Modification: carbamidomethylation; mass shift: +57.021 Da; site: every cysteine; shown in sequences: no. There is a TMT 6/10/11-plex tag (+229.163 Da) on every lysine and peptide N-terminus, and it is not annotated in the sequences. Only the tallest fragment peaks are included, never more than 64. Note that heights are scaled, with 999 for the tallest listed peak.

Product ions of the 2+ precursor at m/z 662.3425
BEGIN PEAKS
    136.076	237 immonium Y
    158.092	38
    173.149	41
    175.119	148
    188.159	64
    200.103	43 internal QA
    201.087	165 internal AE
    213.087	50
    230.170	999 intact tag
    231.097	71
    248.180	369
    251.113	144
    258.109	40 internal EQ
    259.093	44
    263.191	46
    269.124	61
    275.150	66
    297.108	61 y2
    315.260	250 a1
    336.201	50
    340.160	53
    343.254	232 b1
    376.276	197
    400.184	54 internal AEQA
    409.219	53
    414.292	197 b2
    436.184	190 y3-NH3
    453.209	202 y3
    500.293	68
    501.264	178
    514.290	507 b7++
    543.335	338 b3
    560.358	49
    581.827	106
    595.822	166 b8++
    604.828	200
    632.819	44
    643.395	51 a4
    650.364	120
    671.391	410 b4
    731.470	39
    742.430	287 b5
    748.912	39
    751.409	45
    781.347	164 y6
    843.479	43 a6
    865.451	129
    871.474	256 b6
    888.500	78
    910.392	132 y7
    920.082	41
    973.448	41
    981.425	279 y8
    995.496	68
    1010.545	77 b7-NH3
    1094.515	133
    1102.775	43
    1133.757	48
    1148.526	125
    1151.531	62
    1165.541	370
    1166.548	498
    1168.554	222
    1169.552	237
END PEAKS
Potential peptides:
  LAEQAERYD (almost certain, 99%)
Mods: only the fixed ones | Molecular formula: C54[13C]4H91N14[15N]O20 | Calculated monoisotopic mass: 1322.6669 Da | Matched intensity: 55% | Bond coverage: 8 of 8 | Neutral mass: 1322.670 Da

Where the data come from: Derived from Homo sapiens. Sample details: material: lung tissue; clinical group: never-smoker lung adenocarcinoma without EGFR or ALK alteration; extract: tryptic peptides, high-pH reversed-phase fraction, global proteome; fraction: 16. Proteolysis was carried out with trypsin. The instrument was Q Exactive, and the fragmentation method was HCD.